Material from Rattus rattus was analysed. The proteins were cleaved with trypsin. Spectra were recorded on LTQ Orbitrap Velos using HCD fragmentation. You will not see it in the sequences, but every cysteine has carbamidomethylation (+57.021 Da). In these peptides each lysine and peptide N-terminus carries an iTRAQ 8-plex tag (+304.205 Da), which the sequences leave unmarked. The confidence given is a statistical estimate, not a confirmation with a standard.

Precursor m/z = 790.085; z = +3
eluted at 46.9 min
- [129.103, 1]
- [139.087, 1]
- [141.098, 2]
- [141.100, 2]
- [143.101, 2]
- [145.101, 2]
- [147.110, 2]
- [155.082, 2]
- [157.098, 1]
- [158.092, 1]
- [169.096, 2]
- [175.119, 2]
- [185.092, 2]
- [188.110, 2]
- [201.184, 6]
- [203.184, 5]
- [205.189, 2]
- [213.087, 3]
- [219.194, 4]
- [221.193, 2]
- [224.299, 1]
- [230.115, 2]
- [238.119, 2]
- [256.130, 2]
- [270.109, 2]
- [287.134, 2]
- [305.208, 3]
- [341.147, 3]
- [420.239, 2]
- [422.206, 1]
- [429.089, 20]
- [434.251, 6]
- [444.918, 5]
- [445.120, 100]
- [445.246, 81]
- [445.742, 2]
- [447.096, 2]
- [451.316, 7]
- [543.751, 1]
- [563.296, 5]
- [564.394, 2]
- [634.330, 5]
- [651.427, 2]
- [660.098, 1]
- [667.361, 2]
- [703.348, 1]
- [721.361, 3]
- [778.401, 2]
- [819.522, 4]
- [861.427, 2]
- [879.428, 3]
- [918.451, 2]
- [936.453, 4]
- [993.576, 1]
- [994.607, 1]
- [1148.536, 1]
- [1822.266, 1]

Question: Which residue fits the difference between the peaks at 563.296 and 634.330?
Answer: They sit 71.034 apart, and that matches alanine (A) (residue mass 71.037).

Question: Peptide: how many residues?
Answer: It has 18 residues.

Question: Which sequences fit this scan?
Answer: EEASGTGPDQVSSPASLK
Probability correct: 99%

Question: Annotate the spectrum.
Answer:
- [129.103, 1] [?]
- [139.087, 1] [?]
- [141.098, 2] [?]
- [141.100, 2] [?]
- [143.101, 2] [?]
- [145.101, 2] [?]
- [147.110, 2] [?]
- [155.082, 2] [?]
- [157.098, 1] [?]
- [158.092, 1] [?]
- [169.096, 2] [?]
- [175.119, 2] [?]
- [185.092, 2] [?]
- [188.110, 2] [?]
- [201.184, 6] [?]
- [203.184, 5] [?]
- [205.189, 2] [?]
- [213.087, 3] [?]
- [219.194, 4] [?]
- [221.193, 2] [?]
- [224.299, 1] [?]
- [230.115, 2] [?]
- [238.119, 2] [?]
- [256.130, 2] [?]
- [270.109, 2] [?]
- [287.134, 2] [?]
- [305.208, 3] [intact tag]
- [341.147, 3] [?]
- [420.239, 2] [?]
- [422.206, 1] [?]
- [429.089, 20] [?]
- [434.251, 6] [b1]
- [444.918, 5] [?]
- [445.120, 100] [?]
- [445.246, 81] [?]
- [445.742, 2] [?]
- [447.096, 2] [?]
- [451.316, 7] [y1]
- [543.751, 1] [?]
- [563.296, 5] [b2]
- [564.394, 2] [y2]
- [634.330, 5] [b3]
- [651.427, 2] [y3]
- [660.098, 1] [?]
- [667.361, 2] [?]
- [703.348, 1] [b4-H2O]
- [721.361, 3] [b4]
- [778.401, 2] [?]
- [819.522, 4] [y5]
- [861.427, 2] [b6-H2O]
- [879.428, 3] [b6]
- [918.451, 2] [b7-H2O]
- [936.453, 4] [b7]
- [993.576, 1] [y7]
- [994.607, 1] [?]
- [1148.536, 1] [b9]
- [1822.266, 1] [?]

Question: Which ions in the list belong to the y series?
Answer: y1, y2, y3, y5 and y7.

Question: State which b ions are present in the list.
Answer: b1, b2, b3, b4, b6, b7 and b9.

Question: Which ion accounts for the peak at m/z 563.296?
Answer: The peak at m/z 563.296 belongs to b2, i.e. the first 2 residues (EE), charge 1+.

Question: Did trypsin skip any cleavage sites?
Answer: Count: 0.